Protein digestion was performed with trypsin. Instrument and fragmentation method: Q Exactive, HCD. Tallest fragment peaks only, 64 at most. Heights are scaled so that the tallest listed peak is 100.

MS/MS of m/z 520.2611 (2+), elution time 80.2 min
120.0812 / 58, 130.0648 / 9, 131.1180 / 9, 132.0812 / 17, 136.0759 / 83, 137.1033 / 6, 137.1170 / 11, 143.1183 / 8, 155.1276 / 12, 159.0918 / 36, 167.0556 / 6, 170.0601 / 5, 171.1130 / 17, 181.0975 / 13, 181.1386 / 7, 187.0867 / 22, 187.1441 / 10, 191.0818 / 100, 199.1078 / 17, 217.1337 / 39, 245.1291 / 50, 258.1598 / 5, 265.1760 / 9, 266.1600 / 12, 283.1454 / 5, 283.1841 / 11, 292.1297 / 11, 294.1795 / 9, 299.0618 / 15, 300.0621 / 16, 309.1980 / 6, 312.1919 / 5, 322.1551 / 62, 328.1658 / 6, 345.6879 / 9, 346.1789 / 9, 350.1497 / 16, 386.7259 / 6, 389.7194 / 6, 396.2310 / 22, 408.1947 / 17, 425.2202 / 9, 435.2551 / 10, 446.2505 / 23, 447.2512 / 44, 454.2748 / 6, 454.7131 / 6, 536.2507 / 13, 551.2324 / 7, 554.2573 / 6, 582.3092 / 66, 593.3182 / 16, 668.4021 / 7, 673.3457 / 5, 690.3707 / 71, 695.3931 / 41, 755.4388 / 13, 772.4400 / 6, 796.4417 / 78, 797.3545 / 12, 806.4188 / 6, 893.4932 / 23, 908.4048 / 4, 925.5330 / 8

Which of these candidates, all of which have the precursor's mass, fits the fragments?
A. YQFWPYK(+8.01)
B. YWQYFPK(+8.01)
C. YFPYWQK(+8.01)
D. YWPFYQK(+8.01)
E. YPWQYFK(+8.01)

Candidate D.

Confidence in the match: 0.99
Identified fragments: immonium F = 120.0812; immonium Y = 136.0759; y1-H2O+ = 137.1170; y1+ = 155.1276; immonium W = 159.0918; y2-H2O+ = 265.1760; y2-NH3+ = 266.1600; y2+ = 283.1841; a2+ = 322.1551; y5++ = 345.6879; b2+ = 350.1497; PFY internal = 408.1947; y3+ = 446.2505; PFYQ internal = 536.2507; y4+ = 593.3182; y5-NH3+ = 673.3457; y5+ = 690.3707